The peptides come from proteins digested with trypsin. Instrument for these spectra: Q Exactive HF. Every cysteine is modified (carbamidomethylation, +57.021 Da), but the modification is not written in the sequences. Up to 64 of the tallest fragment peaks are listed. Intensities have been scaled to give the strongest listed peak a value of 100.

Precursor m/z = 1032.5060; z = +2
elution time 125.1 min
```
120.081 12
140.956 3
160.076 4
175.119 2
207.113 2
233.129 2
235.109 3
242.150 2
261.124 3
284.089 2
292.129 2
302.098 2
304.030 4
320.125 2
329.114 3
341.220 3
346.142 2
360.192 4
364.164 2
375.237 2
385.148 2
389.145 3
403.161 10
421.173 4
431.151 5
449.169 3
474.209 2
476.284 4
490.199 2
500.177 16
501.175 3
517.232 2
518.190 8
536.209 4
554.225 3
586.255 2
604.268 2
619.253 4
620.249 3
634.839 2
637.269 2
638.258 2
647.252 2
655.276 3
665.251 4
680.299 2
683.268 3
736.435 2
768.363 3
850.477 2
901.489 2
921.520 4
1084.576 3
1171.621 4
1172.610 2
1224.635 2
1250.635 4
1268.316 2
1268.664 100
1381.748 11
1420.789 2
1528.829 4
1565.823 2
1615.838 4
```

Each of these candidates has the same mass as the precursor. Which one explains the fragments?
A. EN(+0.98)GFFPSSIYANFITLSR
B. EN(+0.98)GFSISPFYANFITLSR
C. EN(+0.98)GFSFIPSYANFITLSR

Answer C: EN(+0.98)GFSFIPSYANFITLSR. Matched b and y ions per candidate: 10 for A, 12 for B and 17 for C.

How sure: 0.95
Ions assigned: 175.119 [y1]; 375.237 [y3]; 476.284 [y4]; 736.435 [y6]; 850.477 [y7]; 921.520 [y8]; 1084.576 [y9]; 1171.621 [y10]; 1268.664 [y11]; 634.839 [y11++]; 1381.748 [y12]; 1528.829 [y13]; 1615.838 [y14]; 302.098 [b3]; 449.169 [b4]; 536.209 [b5]; 683.268 [b6]; 1250.635 [y11-H2O]; 284.089 [b3-H2O]; 431.151 [b4-H2O]; 518.190 [b5-H2O]; 665.251 [b6-H2O]; 421.173 [a4]; 655.276 [a6]; 207.113 [int(FS-CO)]; 235.109 [int(FS)]; 292.129 [int(GFS)]; 320.125 [int(N(+0.98)GF)]; 120.081 [immonium F]